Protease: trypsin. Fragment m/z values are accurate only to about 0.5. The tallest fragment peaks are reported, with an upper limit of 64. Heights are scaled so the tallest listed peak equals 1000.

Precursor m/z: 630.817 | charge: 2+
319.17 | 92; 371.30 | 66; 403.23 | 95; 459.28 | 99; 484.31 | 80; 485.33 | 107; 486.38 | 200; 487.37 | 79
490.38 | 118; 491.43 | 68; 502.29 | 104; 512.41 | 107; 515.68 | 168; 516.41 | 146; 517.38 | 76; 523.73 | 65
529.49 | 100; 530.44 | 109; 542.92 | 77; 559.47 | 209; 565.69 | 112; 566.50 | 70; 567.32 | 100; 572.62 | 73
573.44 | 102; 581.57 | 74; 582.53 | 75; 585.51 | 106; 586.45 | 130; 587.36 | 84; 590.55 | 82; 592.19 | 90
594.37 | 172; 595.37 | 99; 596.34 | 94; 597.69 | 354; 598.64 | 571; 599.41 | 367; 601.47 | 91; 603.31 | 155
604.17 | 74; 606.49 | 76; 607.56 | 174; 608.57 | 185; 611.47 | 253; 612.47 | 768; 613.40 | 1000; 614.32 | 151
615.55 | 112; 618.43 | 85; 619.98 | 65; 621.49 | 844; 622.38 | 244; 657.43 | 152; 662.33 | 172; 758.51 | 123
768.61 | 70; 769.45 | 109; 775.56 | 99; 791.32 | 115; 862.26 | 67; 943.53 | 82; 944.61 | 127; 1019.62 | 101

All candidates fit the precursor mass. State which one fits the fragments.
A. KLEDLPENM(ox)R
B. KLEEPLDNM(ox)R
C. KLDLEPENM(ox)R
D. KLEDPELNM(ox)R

(A)
Looking at matched b and y ions, we get 8 for A, 4 for B, 6 for C and 5 for D.

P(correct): 95%
Fragment annotation: parent-H2O++ = 621.49, b4 = 486.38, y5 = 662.33, y8 = 1019.62, y6 = 775.56, b4 isotope = 487.37, b5-NH3 = 582.53, b5-H2O = 581.57, b3 = 371.30